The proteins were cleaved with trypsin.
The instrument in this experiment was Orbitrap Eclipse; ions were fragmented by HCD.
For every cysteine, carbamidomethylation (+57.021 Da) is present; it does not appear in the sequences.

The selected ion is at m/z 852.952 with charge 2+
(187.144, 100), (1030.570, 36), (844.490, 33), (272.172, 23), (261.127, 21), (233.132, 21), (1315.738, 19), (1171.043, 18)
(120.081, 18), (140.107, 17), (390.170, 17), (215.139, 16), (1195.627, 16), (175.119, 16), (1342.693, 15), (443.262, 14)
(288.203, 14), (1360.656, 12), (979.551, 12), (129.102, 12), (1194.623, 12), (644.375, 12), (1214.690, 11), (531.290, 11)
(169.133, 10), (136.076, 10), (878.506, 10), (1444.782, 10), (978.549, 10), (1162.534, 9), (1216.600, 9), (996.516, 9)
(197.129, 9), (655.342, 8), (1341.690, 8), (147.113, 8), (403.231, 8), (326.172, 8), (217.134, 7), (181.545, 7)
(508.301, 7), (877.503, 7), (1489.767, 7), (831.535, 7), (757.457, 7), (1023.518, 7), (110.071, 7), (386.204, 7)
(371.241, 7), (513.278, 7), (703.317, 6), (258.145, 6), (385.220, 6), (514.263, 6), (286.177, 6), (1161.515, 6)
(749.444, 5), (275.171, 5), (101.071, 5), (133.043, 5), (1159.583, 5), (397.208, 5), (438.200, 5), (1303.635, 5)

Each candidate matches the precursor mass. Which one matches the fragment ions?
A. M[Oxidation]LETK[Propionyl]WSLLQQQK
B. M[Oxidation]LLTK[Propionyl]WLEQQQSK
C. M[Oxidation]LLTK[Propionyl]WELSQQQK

A, sequence M[Oxidation]LETK[Propionyl]WSLLQQQK. Per candidate, the matched b and y ions number 13 for A, 3 for B and 6 for C.

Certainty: 90%
Ions assigned:
* 101.07 = immonium Q
* 129.10 = y1-18
* 147.11 = y1
* 197.13 = b2-64
* 233.13 = a2
* 258.15 = y2-17
* 261.13 = b2
* 275.17 = y2
* 326.17 = b3-64
* 385.22 = y3-18
* 386.20 = y3-17
* 390.17 = b3
* 403.23 = y3
* 513.28 = y4-18
* 514.26 = y4-17
* 531.29 = y4
* 644.38 = y5
* 757.46 = y6
* 844.49 = y7
* 1030.57 = y8
* 1214.69 = y9
* 1315.74 = y10
* 1444.78 = y11